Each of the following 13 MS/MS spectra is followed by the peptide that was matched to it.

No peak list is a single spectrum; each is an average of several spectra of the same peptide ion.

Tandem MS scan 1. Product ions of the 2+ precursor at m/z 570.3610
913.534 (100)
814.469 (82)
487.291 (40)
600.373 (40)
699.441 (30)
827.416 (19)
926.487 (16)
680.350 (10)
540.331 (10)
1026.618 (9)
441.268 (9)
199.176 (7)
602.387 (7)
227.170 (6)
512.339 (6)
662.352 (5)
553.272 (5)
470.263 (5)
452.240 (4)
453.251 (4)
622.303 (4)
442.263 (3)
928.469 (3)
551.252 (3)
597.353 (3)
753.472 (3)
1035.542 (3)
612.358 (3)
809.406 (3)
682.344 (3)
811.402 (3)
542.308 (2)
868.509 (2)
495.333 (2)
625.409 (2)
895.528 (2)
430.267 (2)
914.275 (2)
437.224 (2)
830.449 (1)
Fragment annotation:
m/z 430.27: y4
m/z 487.29: y5
m/z 600.37: y6
m/z 699.44: y7
m/z 814.47: y8
m/z 913.53: y9
m/z 1026.62: y10
m/z 227.17: b2
m/z 441.27: b4
m/z 540.33: b5
m/z 470.26: y5-NH3
m/z 895.53: y9-H2O
m/z 199.18: a2
m/z 512.34: a5
m/z 442.26: b4 13C
Best candidate: LLVDVLGVGVR
Confidence in the match: 99%
Alternative assignments: none
Formula: C52H94N14O14
Monoisotopic mass: 1138.7074 Da

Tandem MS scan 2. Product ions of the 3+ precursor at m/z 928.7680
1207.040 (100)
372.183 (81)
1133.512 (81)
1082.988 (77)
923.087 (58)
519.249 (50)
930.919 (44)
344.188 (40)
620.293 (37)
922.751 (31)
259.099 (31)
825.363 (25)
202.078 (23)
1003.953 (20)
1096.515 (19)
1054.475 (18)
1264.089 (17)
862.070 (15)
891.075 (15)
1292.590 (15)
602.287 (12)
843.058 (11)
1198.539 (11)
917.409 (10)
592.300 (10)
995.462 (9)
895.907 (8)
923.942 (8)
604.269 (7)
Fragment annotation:
m/z 825.36: y8
m/z 995.46: y10
m/z 1096.52: y11
m/z 923.94: y19++
m/z 1003.95: y20++
m/z 1054.48: y21++
m/z 1082.99: y22++
m/z 1133.51: y23++
m/z 1207.04: y24++
m/z 202.08: b2
m/z 259.10: b3
m/z 372.18: b4
m/z 519.25: b5
m/z 620.29: b6
m/z 930.92: b19++
m/z 1198.54: y24-NH3++
m/z 602.29: b6-H2O
m/z 344.19: a4
m/z 592.30: a6
m/z 922.75: p-H2O+++
m/z 923.09: p-NH3+++
Best candidate: NSGIFTGTC[+57.0215]GTALDHGVTAVGYGTENGK
Confidence in the match: 90%
Alternative assignments: none
Formula: C117H182N34O43S
Monoisotopic mass: 2783.2821 Da

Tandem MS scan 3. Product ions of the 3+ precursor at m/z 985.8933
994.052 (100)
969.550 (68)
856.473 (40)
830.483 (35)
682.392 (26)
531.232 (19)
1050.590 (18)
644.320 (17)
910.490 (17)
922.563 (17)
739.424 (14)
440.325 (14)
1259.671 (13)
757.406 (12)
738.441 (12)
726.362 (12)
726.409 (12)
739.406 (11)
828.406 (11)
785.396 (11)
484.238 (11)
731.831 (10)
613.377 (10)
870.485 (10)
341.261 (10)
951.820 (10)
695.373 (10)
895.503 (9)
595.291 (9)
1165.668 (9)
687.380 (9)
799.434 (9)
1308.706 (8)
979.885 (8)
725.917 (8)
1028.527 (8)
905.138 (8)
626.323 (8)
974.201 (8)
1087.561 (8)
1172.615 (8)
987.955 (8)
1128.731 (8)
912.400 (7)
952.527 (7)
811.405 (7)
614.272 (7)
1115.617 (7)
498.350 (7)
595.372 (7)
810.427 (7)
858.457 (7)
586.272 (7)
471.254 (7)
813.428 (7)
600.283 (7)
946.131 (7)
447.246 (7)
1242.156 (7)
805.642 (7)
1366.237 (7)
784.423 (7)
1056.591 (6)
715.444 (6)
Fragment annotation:
m/z 738.44: y6
m/z 922.56: y8
m/z 830.48: y15++
m/z 994.05: y18++
m/z 1050.59: y19++
m/z 1308.71: y24++
m/z 910.49: y25+++
m/z 613.38: b6
m/z 856.47: b8
m/z 969.55: b9
m/z 595.37: b6-H2O
m/z 952.53: b9-NH3
m/z 979.89: p-H2O+++
Best candidate: LIIVSSNEIPTEPISPTIEALILLHDK
Confidence in the match: 90%
Alternative assignments: none
Formula: C135H227N31O42
Monoisotopic mass: 2954.6580 Da

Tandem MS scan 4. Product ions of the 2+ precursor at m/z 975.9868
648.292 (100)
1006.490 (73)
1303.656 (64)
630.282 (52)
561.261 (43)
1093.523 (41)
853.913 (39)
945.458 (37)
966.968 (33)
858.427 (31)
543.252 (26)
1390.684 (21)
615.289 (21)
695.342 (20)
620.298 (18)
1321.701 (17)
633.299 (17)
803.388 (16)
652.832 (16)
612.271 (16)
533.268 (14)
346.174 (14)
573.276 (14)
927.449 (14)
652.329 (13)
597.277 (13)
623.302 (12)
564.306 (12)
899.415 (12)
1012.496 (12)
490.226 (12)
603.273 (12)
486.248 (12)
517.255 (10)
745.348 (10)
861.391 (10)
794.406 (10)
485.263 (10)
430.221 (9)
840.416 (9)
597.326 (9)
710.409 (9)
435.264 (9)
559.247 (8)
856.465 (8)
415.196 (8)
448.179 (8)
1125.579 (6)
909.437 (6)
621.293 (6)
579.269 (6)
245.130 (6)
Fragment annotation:
m/z 435.26: y3
m/z 564.31: y4
m/z 695.34: y5
m/z 794.41: y6
m/z 909.44: y7
m/z 1006.49: y8
m/z 1093.52: y9
m/z 1303.66: y11
m/z 652.33: y11++
m/z 1390.68: y12
m/z 803.39: y15++
m/z 853.91: y16++
m/z 245.13: b2
m/z 346.17: b3
m/z 490.23: b5
m/z 561.26: b6
m/z 648.29: b7
m/z 745.35: b8
m/z 858.43: b9
m/z 945.46: b10
m/z 415.20: b4-H2O
m/z 543.25: b6-H2O
m/z 630.28: b7-H2O
m/z 840.42: b9-H2O
m/z 927.45: b10-H2O
m/z 533.27: a6
m/z 620.30: a7
m/z 966.97: p-H2O++
m/z 621.29: a7 13C
m/z 652.83: y11++ 13C
Best candidate: LMTSGASPLSPDVMEFLR
Confidence in the match: 99%
Alternative assignments: none
Formula: C85H139N21O27S2
Monoisotopic mass: 1949.9591 Da

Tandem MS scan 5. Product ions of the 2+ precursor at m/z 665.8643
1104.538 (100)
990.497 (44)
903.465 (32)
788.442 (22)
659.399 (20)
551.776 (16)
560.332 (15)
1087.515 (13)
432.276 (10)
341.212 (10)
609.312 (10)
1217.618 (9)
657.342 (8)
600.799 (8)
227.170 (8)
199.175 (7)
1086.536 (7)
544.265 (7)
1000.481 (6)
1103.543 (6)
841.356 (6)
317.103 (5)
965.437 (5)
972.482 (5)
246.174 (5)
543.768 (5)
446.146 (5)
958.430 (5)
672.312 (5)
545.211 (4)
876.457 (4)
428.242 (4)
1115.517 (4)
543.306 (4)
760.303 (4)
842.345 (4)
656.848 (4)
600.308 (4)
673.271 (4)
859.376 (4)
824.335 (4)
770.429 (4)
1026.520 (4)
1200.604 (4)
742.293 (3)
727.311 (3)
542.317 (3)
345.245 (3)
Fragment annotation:
m/z 246.17: y2
m/z 345.25: y3
m/z 432.28: y4
m/z 560.33: y5
m/z 659.40: y6
m/z 788.44: y7
m/z 903.47: y8
m/z 990.50: y9
m/z 1104.54: y10
m/z 1217.62: y11
m/z 609.31: y11++
m/z 227.17: b2
m/z 341.21: b3
m/z 428.24: b4
m/z 672.31: b6
m/z 542.32: y5-H2O
m/z 543.31: y5-NH3
m/z 770.43: y7-H2O
m/z 972.48: y9-H2O
m/z 1086.54: y10-H2O
m/z 1087.52: y10-NH3
m/z 543.77: y10-H2O++
m/z 544.27: y10-NH3++
m/z 1200.60: y11-NH3
m/z 600.31: y11-H2O++
m/z 600.80: y11-NH3++
m/z 199.18: a2
m/z 656.85: p-H2O++
m/z 657.34: p-NH3++
m/z 317.10: internal-NSD
m/z 446.15: internal-NSDE
Best candidate: LINSDEVQSVVK
Confidence in the match: 99%
Alternative assignments: none
Formula: C57H99N15O21
Monoisotopic mass: 1329.7140 Da

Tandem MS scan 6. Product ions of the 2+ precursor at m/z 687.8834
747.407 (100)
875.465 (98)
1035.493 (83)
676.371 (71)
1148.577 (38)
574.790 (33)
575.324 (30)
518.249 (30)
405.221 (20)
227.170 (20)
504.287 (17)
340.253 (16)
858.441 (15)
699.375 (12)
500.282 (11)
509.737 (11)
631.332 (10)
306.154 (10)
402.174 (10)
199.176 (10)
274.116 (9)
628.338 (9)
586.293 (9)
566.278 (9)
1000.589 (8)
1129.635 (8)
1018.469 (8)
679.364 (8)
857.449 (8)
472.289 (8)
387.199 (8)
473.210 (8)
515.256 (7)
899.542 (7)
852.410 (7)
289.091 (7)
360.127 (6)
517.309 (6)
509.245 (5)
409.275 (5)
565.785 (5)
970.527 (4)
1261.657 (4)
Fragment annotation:
m/z 306.15: y2
m/z 405.22: y3
m/z 504.29: y4
m/z 575.32: y5
m/z 676.37: y6
m/z 747.41: y7
m/z 875.47: y8
m/z 1035.49: y9
m/z 518.25: y9++
m/z 1148.58: y10
m/z 574.79: y10++
m/z 1261.66: y11
m/z 631.33: y11++
m/z 227.17: b2
m/z 340.25: b3
m/z 500.28: b4
m/z 628.34: b5
m/z 699.38: b6
m/z 970.53: b9
m/z 857.45: y8-H2O
m/z 858.44: y8-NH3
m/z 1018.47: y9-NH3
m/z 509.25: y9-H2O++
m/z 509.74: y9-NH3++
m/z 565.79: y10-H2O++
m/z 566.28: y10-NH3++
m/z 199.18: a2
m/z 472.29: a4
m/z 679.36: p-NH3++
m/z 274.12: internal-LC[+57.0215]
m/z 289.09: internal-C[+57.0215]Q
m/z 360.13: internal-C[+57.0215]QA
m/z 387.20: internal-LLC[+57.0215]
m/z 402.17: internal-LC[+57.0215]Q
m/z 473.21: internal-LC[+57.0215]QA
m/z 515.26: internal-LLC[+57.0215]Q
Best candidate: LLLC[+57.0215]QATAVVMR
Confidence in the match: 99%
Alternative assignments: none
Formula: C59H107N17O16S2
Monoisotopic mass: 1373.7523 Da

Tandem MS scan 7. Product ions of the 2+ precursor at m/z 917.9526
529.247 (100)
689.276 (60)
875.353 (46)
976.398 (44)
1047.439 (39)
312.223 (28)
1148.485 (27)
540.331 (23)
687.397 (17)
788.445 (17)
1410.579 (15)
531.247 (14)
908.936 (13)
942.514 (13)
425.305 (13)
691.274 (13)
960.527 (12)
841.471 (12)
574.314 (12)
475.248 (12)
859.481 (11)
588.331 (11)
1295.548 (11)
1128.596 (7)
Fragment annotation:
m/z 529.25: y4
m/z 689.28: y5
m/z 875.35: y6
m/z 976.40: y7
m/z 1047.44: y8
m/z 1148.49: y9
m/z 1295.55: y10
m/z 1410.58: y11
m/z 312.22: b3
m/z 425.31: b4
m/z 540.33: b5
m/z 687.40: b6
m/z 788.45: b7
m/z 859.48: b8
m/z 960.53: b9
m/z 841.47: b8-H2O
m/z 942.51: b9-H2O
m/z 1128.60: b10-H2O
m/z 908.94: p-H2O++
m/z 475.25: internal-VIDF
Best candidate: LVVIDFTATWC[+57.0215]PPC[+57.0215]R
Confidence in the match: 99%
Alternative assignments: none
Formula: C83H127N21O22S2
Monoisotopic mass: 1833.8906 Da

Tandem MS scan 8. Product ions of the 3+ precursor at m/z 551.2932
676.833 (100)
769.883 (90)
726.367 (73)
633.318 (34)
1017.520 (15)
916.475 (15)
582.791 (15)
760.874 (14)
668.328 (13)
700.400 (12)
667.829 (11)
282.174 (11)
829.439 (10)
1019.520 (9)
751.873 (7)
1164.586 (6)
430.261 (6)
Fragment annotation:
m/z 430.26: y4
m/z 700.40: y6
m/z 829.44: y7
m/z 916.48: y8
m/z 1017.52: y9
m/z 1164.59: y10
m/z 582.79: y10++
m/z 633.32: y11++
m/z 676.83: y12++
m/z 726.37: y13++
m/z 769.88: y14++
m/z 667.83: y12-H2O++
m/z 668.33: y12-NH3++
m/z 760.87: y14-H2O++
m/z 282.17: b3-H2O
Best candidate: LSVSTFTSENRPVSK
Confidence in the match: 99%
Alternative assignments: none
Formula: C71H118N20O25
Monoisotopic mass: 1650.8577 Da

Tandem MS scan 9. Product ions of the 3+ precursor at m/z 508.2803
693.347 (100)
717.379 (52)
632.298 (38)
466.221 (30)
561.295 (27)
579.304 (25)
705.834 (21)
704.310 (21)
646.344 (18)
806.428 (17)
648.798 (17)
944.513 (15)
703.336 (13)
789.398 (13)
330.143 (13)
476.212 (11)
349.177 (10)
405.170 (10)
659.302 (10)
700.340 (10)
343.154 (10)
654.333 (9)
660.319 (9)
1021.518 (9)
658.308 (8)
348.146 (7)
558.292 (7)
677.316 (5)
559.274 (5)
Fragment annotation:
m/z 466.22: y4
m/z 579.30: y5
m/z 693.35: y6
m/z 806.43: y7
m/z 1021.52: y10
m/z 646.34: b6
m/z 717.38: b7
m/z 944.51: b9
m/z 561.30: y5-H2O
m/z 789.40: y7-NH3
m/z 330.14: internal-PYS-H2O
m/z 343.15: internal-NID
m/z 348.15: internal-PYS
m/z 405.17: internal-PYSG
m/z 476.21: internal-PYSGA
Best candidate: LKPYSGALNIDFGK
Confidence in the match: 90%
Alternative assignments: none
Formula: C71H111N17O20
Monoisotopic mass: 1521.8191 Da

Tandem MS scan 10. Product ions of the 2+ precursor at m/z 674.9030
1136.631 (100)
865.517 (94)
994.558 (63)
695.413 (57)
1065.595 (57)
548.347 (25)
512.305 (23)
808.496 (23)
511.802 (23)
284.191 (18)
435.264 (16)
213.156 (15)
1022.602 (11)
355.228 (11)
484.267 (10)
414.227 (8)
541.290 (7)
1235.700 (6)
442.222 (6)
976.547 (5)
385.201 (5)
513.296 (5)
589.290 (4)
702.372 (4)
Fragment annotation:
m/z 435.26: y3
m/z 548.35: y4
m/z 695.41: y5
m/z 808.50: y6
m/z 865.52: y7
m/z 994.56: y8
m/z 1065.60: y9
m/z 1136.63: y10
m/z 1235.70: y11
m/z 213.16: b2
m/z 284.19: b3
m/z 355.23: b4
m/z 484.27: b5
m/z 541.29: b6
m/z 976.55: y8-H2O
m/z 513.30: a6
Best candidate: LVAAEGLFLFLR
Confidence in the match: 99%
Alternative assignments: none
Formula: C66H105N15O15
Monoisotopic mass: 1347.7915 Da

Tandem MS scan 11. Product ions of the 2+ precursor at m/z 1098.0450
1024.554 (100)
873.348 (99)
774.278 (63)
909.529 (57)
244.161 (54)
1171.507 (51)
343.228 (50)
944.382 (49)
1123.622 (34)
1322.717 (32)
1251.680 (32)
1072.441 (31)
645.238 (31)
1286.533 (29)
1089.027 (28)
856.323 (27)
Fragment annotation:
m/z 244.16: y2
m/z 343.23: y3
m/z 909.53: y8
m/z 1024.55: y9
m/z 1123.62: y10
m/z 1251.68: y11
m/z 1322.72: y12
m/z 645.24: b6
m/z 774.28: b7
m/z 873.35: b8
m/z 944.38: b9
m/z 1072.44: b10
m/z 1171.51: b11
m/z 1286.53: b12
m/z 856.32: b8-NH3
m/z 1089.03: p-H2O++
Best candidate: NEESGQEVAQVDPQELVVPK
Confidence in the match: 90%
Alternative assignments: none
Formula: C93H151N25O36
Monoisotopic mass: 2194.0754 Da

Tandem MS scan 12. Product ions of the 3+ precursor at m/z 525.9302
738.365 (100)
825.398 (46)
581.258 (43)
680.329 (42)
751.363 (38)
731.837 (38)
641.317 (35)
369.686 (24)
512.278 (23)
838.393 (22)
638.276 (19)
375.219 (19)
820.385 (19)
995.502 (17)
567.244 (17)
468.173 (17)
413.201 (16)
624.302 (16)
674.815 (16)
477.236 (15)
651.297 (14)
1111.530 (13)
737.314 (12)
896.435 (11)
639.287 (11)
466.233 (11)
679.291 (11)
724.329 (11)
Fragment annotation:
m/z 375.22: y3
m/z 512.28: y4
m/z 641.32: y5
m/z 738.37: y6
m/z 369.69: y6++
m/z 825.40: y7
m/z 413.20: y7++
m/z 896.44: y8
m/z 995.50: y9
m/z 624.30: y11++
m/z 674.82: y12++
m/z 731.84: y13++
m/z 466.23: b4
m/z 581.26: b5
m/z 680.33: b6
m/z 751.36: b7
m/z 838.39: b8
m/z 820.39: b8-H2O
m/z 468.17: internal-NTHD
m/z 477.24: internal-PEHI
Best candidate: LNTHDVASPEHIDK
Confidence in the match: 99%
Alternative assignments: none
Formula: C67H106N20O24
Monoisotopic mass: 1574.7689 Da

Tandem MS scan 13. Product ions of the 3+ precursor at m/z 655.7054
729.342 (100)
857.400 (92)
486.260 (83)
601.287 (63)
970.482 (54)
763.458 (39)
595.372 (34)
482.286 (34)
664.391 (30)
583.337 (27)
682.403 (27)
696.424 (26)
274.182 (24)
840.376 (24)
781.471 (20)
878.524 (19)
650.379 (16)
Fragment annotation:
m/z 274.18: y2
m/z 486.26: y4
m/z 601.29: y5
m/z 729.34: y6
m/z 857.40: y7
m/z 970.48: y8
m/z 583.34: b6
m/z 696.42: b7
m/z 840.38: y7-NH3
m/z 878.52: b9-H2O
m/z 482.29: internal-PSALL
m/z 595.37: internal-PSALLL
Best candidate: LTPSALLLSVLQQDPDVR
Confidence in the match: 90%
Alternative assignments: none
Formula: C87H149N23O28
Monoisotopic mass: 1964.0942 Da

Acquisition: Organism: Zea mays. Fragmentation = CID.